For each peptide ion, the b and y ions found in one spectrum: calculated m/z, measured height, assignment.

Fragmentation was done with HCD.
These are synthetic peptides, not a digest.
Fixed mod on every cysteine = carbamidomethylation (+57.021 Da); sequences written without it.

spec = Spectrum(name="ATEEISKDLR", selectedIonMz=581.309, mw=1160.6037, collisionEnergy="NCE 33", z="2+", ms2={
    989.526: (0.160, "y8"),
    874.415: (0.210, "b8"),
    860.484: (0.180, "y7"),
    731.441: (0.230, "y6"),
    618.357: (0.420, "y5"),
    545.791: (0.190, "y9²⁺"),
    544.261: (0.030, "b5"),
    531.325: (0.070, "y4"),
    495.267: (0.180, "y8²⁺"),
    431.177: (0.190, "b4"),
    430.745: (0.080, "y7²⁺"),
    403.230: (0.060, "y3"),
    366.224: (0.040, "y6²⁺"),
    302.135: (0.050, "b3"),
    288.203: (1.000, "y2"),
    175.119: (0.070, "y1"),
    173.092: (0.170, "b2")
})

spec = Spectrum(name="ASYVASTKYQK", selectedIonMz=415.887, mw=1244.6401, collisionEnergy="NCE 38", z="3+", ms2={
    924.515: (0.150, "y8"),
    825.446: (0.860, "y7"),
    808.420: (0.140, "b8"),
    754.409: (0.650, "y6"),
    680.325: (0.080, "b7"),
    667.377: (0.360, "y5"),
    566.330: (0.410, "y4"),
    462.761: (0.020, "y8²⁺"),
    438.235: (1.000, "y3"),
    421.208: (0.110, "b4"),
    413.227: (0.190, "y7²⁺"),
    377.708: (0.140, "y6²⁺"),
    322.140: (0.020, "b3"),
    275.171: (0.270, "y2"),
    159.076: (0.540, "b2"),
    147.113: (0.580, "y1")
})

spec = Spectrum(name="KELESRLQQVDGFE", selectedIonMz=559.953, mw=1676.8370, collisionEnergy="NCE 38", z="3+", ms2={
    1383.723: (0.030, "b12"),
    1112.606: (0.030, "b9"),
    984.547: (0.100, "b8"),
    743.405: (0.090, "b6"),
    692.365: (0.080, "b12²⁺"),
    663.854: (0.090, "b11²⁺"),
    606.341: (0.070, "b10²⁺"),
    556.807: (0.320, "b9²⁺"),
    500.271: (0.030, "b4"),
    492.777: (0.170, "b8²⁺"),
    428.748: (0.030, "b7²⁺"),
    372.206: (0.020, "b6²⁺"),
    371.229: (0.040, "b3"),
    295.129: (0.100, "y2"),
    258.145: (0.060, "b2"),
    148.060: (1.000, "y1")
})

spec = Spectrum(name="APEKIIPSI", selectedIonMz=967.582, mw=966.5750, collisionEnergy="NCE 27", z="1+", ms2={
    749.456: (0.040, "b7"),
    670.450: (0.020, "y6"),
    652.403: (1.000, "b6"),
    539.319: (0.430, "b5"),
    429.271: (0.030, "y4"),
    426.235: (0.140, "b4"),
    316.187: (0.020, "y3"),
    298.140: (0.030, "b3"),
    169.097: (0.020, "b2")
})

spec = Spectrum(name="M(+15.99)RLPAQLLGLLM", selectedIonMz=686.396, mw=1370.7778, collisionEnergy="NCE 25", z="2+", ms2={
    1222.734: (0.050, "b11"),
    1109.650: (0.510, "b10"),
    996.566: (0.420, "b9"),
    955.565: (0.040, "y9"),
    939.544: (0.200, "b8"),
    826.460: (0.140, "b7"),
    713.376: (0.090, "b6"),
    611.871: (0.170, "b11²⁺"),
    555.329: (0.680, "b10²⁺"),
    546.332: (0.060, "y5"),
    498.787: (1.000, "b9²⁺"),
    470.276: (0.170, "b8²⁺"),
    433.248: (0.040, "y4"),
    417.228: (0.040, "b3"),
    413.734: (0.190, "b7²⁺"),
    263.142: (0.370, "y2"),
    150.058: (0.030, "y1")
})

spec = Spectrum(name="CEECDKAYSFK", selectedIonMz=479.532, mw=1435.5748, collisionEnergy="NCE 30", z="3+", ms2={
    1143.408: (0.043, "b9"),
    1018.466: (0.145, "y8"),
    858.436: (0.261, "y7"),
    743.409: (0.188, "y6"),
    694.181: (0.174, "b5"),
    638.779: (0.739, "y10²⁺"),
    615.314: (1.000, "y5"),
    574.258: (0.985, "y9²⁺"),
    544.277: (0.855, "y4"),
    509.737: (0.884, "y8²⁺"),
    447.160: (0.029, "b7²⁺"),
    429.721: (0.217, "y7²⁺"),
    419.123: (0.232, "b3"),
    381.213: (0.753, "y3"),
    372.208: (0.246, "y6²⁺"),
    294.181: (0.406, "y2"),
    290.081: (0.522, "b2"),
    272.642: (0.058, "y4²⁺"),
    147.113: (0.870, "y1")
})

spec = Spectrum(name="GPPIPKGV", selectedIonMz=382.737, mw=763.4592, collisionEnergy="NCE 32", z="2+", ms2={
    610.392: (0.180, "y6"),
    513.340: (0.060, "y5"),
    400.255: (1.000, "y4"),
    365.218: (0.060, "b4"),
    354.226: (0.030, "y7²⁺"),
    303.203: (0.120, "y3"),
    252.134: (0.050, "b3"),
    155.081: (0.240, "b2"),
    118.086: (0.020, "y1")
})

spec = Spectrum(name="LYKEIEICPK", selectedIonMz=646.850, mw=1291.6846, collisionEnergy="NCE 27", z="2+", ms2={
    1179.608: (0.030, "y9"),
    1049.534: (0.050, "b8"),
    1016.544: (0.320, "y8"),
    888.450: (0.560, "y7"),
    776.419: (0.050, "b6"),
    759.407: (0.340, "y6"),
    646.323: (0.700, "y5"),
    590.308: (0.320, "y9²⁺"),
    534.292: (0.180, "b4"),
    517.280: (0.140, "y4"),
    508.776: (1.000, "y8²⁺"),
    405.250: (0.060, "b3"),
    404.196: (0.170, "y3"),
    277.155: (0.110, "b2"),
    244.166: (0.210, "y2"),
    147.113: (0.030, "y1")
})

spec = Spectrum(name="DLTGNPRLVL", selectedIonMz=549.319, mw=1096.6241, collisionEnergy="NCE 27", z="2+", ms2={
    966.537: (0.130, "b9"),
    869.520: (1.000, "y8"),
    867.468: (0.160, "b8"),
    768.473: (0.690, "y7"),
    754.384: (0.040, "b7"),
    711.451: (0.220, "y6"),
    597.408: (0.750, "y5"),
    501.230: (0.080, "b5"),
    500.355: (0.020, "y4"),
    491.806: (0.030, "y9²⁺"),
    483.772: (0.090, "b9²⁺"),
    435.264: (0.270, "y8²⁺"),
    434.238: (0.070, "b8²⁺"),
    387.187: (0.030, "b4"),
    377.696: (0.010, "b7²⁺"),
    356.229: (0.030, "y6²⁺"),
    330.166: (0.230, "b3"),
    231.170: (0.080, "y2"),
    229.118: (0.510, "b2"),
    132.102: (0.150, "y1")
})

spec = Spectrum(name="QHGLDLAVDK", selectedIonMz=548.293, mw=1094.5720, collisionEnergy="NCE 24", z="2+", ms2={
    949.474: (0.050, "b9"),
    834.447: (0.050, "b8"),
    830.462: (1.000, "y8"),
    773.440: (0.080, "y7"),
    735.378: (0.030, "b7"),
    660.356: (0.190, "y6"),
    551.257: (0.020, "b5"),
    545.329: (0.270, "y5"),
    484.264: (0.290, "y9²⁺"),
    436.230: (0.010, "b4"),
    432.245: (0.100, "y4"),
    361.208: (0.110, "y3"),
    323.146: (0.010, "b3"),
    266.125: (0.190, "b2"),
    262.140: (0.300, "y2"),
    147.113: (0.170, "y1")
})

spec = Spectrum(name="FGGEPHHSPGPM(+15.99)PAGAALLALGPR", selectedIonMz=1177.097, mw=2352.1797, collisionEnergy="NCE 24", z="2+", ms2={
    1728.921: (0.070, "y18"),
    1591.862: (0.300, "y17"),
    1504.830: (0.540, "y16"),
    1407.778: (0.020, "y15"),
    1350.756: (0.030, "y14"),
    1247.526: (0.050, "b12"),
    1106.668: (0.120, "y12"),
    1103.563: (0.020, "y23²⁺"),
    1075.052: (0.090, "y22²⁺"),
    1003.438: (0.040, "b10"),
    982.020: (0.750, "y20²⁺"),
    946.417: (0.030, "b9"),
    938.578: (0.030, "y10"),
    864.964: (0.140, "y18²⁺"),
    849.364: (1.000, "b8"),
    762.332: (0.530, "b7"),
    752.919: (0.050, "y16²⁺"),
    739.482: (0.020, "y7"),
    626.398: (0.030, "y6"),
    625.273: (0.150, "b6"),
    513.314: (0.050, "y5"),
    442.277: (0.030, "y4"),
    329.193: (0.060, "y3"),
    175.119: (0.010, "y1")
})

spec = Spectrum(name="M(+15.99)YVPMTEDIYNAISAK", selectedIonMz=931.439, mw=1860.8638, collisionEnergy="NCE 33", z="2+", ms2={
    1551.772: (0.030, "y14"),
    1452.704: (0.710, "y13"),
    1355.651: (0.040, "y12"),
    1224.611: (0.120, "y11"),
    1123.563: (0.050, "y10"),
    994.520: (0.060, "y9"),
    879.493: (0.070, "y8"),
    776.390: (0.020, "y14²⁺"),
    766.409: (0.120, "y7"),
    726.856: (0.110, "y13²⁺"),
    603.346: (0.080, "y6"),
    489.303: (0.040, "y5"),
    418.266: (0.040, "y4"),
    410.174: (1.000, "b3"),
    311.106: (0.790, "b2"),
    305.182: (0.080, "y3"),
    218.150: (0.020, "y2"),
    147.113: (0.030, "y1")
})

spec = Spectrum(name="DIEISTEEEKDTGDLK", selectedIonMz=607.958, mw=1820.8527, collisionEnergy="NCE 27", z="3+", ms2={
    1351.622: (0.022, "y12"),
    1163.543: (0.022, "y10"),
    1034.500: (0.033, "y9"),
    905.457: (0.022, "y8"),
    797.378: (1.000, "y14²⁺"),
    788.367: (0.244, "b7"),
    776.415: (0.033, "y7"),
    732.857: (0.478, "y13²⁺"),
    676.315: (0.600, "y12²⁺"),
    648.320: (0.022, "y6"),
    632.799: (0.111, "y11²⁺"),
    582.275: (0.033, "y10²⁺"),
    533.293: (0.078, "y5"),
    517.754: (0.011, "y9²⁺"),
    471.245: (0.022, "b4"),
    358.161: (0.189, "b3"),
    260.197: (0.200, "y2"),
    229.118: (0.322, "b2"),
    147.113: (0.044, "y1")
})

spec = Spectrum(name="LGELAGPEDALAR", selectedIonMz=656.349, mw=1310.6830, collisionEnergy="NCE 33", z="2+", ms2={
    1198.606: (0.050, "y12"),
    1141.585: (0.020, "y11"),
    1012.542: (0.140, "y10"),
    899.458: (0.660, "y9"),
    828.421: (1.000, "y8"),
    771.400: (0.340, "y7"),
    674.347: (0.030, "y6"),
    545.304: (0.070, "y5"),
    484.277: (0.020, "b5"),
    450.233: (0.020, "y9²⁺"),
    430.277: (0.150, "y4"),
    414.714: (0.040, "y8²⁺"),
    413.239: (0.080, "b4"),
    386.203: (0.070, "y7²⁺"),
    359.240: (0.020, "y3"),
    300.155: (0.590, "b3"),
    246.156: (0.030, "y2"),
    175.119: (0.060, "y1"),
    171.113: (0.180, "b2")
})